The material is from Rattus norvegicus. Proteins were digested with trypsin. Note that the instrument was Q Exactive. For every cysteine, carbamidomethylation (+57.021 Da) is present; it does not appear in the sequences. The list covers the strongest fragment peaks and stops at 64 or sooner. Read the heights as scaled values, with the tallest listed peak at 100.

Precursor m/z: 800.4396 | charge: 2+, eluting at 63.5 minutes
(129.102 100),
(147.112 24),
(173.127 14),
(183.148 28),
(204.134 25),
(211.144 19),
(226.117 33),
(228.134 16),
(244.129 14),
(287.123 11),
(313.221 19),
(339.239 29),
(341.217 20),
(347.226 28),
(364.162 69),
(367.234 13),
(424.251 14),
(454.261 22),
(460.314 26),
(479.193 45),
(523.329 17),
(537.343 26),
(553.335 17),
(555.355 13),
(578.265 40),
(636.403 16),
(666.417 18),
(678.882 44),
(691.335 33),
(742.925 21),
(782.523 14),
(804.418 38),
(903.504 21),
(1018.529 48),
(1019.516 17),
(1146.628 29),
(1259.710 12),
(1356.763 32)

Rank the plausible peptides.
#1 DKPLKDVIIVDCGK | confident

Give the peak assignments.
y1-H2O at 129.102, y3 at 364.162, y9 at 1018.529, y4 at 479.193, y12^2 at 678.882, y5 at 578.265, y7 at 804.418, y6 at 691.335, b2-H2O at 226.117, y12 at 1356.763, y10 at 1146.628, int. KPL at 339.239, int. PL-CO at 183.148, y2 at 204.134, y1 at 147.112, b4 at 454.261, y8 at 903.504, y13^2 at 742.925, int. PL at 211.144, int. PLKDVI at 666.417, int. PLKDV at 553.335, b2 at 244.129, y11 at 1259.710

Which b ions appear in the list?
b2 and b4.